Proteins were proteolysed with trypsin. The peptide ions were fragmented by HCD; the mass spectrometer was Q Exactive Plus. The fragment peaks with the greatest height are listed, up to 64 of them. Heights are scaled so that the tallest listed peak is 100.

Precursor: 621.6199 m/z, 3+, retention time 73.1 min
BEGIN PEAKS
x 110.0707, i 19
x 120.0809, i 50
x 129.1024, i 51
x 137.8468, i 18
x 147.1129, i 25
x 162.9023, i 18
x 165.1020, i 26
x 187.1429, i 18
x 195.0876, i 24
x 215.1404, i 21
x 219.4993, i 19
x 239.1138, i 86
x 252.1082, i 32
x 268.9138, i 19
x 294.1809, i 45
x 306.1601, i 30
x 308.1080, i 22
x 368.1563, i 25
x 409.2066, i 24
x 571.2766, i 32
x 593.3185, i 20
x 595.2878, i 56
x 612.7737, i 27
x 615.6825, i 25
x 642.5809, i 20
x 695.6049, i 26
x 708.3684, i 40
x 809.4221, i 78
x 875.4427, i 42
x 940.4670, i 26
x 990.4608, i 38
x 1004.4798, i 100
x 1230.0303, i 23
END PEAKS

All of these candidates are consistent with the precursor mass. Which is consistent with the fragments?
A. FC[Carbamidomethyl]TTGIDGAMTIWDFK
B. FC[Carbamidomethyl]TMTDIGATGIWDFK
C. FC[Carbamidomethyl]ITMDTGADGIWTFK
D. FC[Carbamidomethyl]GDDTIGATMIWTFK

Select A (FC[Carbamidomethyl]TTGIDGAMTIWDFK). Matched b and y ion counts: 8 for A, 6 for B, 3 for C and 3 for D.

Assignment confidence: 0.99
Interpreted peaks:
mz,ion
120.08,imm F
129.10,y1-H2O+
147.11,y1+
294.18,y2+
308.11,b2+
409.21,y3+
595.29,y4+
708.37,y5+
809.42,y6+
940.47,y7+